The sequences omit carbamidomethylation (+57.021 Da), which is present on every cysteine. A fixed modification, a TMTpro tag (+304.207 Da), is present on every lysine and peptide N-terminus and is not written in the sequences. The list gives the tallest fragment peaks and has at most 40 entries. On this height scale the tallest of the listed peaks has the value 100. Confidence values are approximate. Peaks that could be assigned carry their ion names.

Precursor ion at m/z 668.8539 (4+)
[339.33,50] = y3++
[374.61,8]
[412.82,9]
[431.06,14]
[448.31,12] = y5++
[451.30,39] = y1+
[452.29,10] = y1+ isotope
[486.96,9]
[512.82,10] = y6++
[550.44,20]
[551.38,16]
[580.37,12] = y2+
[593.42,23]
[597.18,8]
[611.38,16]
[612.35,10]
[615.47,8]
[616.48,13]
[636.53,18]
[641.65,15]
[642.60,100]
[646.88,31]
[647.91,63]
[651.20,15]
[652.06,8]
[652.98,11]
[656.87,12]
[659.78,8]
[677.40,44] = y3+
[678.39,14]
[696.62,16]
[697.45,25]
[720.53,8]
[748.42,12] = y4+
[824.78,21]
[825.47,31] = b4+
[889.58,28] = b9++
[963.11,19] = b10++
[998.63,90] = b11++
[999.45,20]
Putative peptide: YDIEFEDKEM(+15.99)APEK
ID confidence: 0.99
Alternatives: none
Modified residues: oxidation on M10 | Molecular formula: C101[13C]21H189N19[15N]6O38S | Theoretical neutral mass: 2671.3873 Da | Error: -0.3 ppm | Bond coverage: 7 of 13 | Protein match: Neural cell adhesion molecule L1 (L1CAM, P32004) | Position in protein: 648-661 | Neutral mass: 2671.386 Da | Stretches of unproven order: Y1-E4, F5-K8

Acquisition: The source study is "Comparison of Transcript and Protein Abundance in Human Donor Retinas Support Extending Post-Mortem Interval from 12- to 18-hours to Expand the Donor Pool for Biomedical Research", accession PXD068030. Source organism: Homo sapiens. Experimental condition: material: retina (macular punch inferior to fovea); mixed in multiplex: post-mortem interval 12 h and 18 h, 7 donors; fraction: high pH fraction 23% acetonitrile. The enzyme used for digestion was trypsin. Recorded with CID fragmentation (instrument: Orbitrap Eclipse). Fragments were measured at unit resolution, so match them within 0.5 m/z.